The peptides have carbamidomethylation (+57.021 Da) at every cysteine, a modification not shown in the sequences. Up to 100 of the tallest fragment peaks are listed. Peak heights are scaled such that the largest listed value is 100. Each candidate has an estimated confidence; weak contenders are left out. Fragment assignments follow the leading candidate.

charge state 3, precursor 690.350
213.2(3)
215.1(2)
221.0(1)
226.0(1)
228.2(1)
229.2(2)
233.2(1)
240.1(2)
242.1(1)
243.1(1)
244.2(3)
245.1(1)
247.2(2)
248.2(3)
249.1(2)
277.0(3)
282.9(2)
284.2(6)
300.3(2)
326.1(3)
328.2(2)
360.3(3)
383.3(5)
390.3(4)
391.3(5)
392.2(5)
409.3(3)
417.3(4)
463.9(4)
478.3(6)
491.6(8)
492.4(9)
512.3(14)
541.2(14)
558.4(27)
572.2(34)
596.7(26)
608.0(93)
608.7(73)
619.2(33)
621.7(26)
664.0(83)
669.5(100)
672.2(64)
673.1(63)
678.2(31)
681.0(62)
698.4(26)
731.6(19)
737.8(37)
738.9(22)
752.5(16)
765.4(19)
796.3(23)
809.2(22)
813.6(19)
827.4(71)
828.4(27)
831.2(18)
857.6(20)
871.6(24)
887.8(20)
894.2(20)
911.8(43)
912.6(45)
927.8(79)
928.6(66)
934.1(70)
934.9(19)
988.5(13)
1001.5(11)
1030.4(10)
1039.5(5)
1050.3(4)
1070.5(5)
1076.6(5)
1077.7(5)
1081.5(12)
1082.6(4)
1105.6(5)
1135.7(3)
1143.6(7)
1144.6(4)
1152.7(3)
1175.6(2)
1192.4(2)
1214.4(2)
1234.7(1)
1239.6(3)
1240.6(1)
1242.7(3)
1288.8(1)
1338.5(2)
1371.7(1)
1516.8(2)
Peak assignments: b2-H2O 277.0; y2 284.2; y3 383.3; b3 409.3; y8 2+ 463.9; y4 512.3; b9 2+ 572.2; b10 2+ 621.7; y6 698.4; b6 765.4; y7 827.4; y7 isotope 828.4; y14 2+ 831.2; y15 2+ 887.8; b16-H2O 2+ 934.1; b8 1030.4; y9 1039.5; b9 1143.6; b9 isotope 1144.6; y10 1175.6; b10 1242.7; b11 1371.7
Plausible peptides:
#1 M[+15.9949]FNQDIEK[+8.0142]LVEGEEVVR[+10.0083]: 99%
Formula: C76[13C]12H143N17[15N]6O31S
Calculated monoisotopic mass: 2068.0266 Da
Explained intensity: 22%
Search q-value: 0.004
From protein: Interferon-induced GTP-binding protein Mx2 (MX2, P20592)
Protein positions: 428-444
Taxon: Homo sapiens

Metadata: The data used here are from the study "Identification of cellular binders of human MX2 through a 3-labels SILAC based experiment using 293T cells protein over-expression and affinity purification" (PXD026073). Taxon: Homo sapiens. Recorded for this sample: strain: 293T; material: cell lysate; extract: streptavidin affinity purification. The sample was digested using trypsin. Instrument used: LTQ Orbitrap Velos. Fragment masses are of low resolution, good to about 0.5 m/z.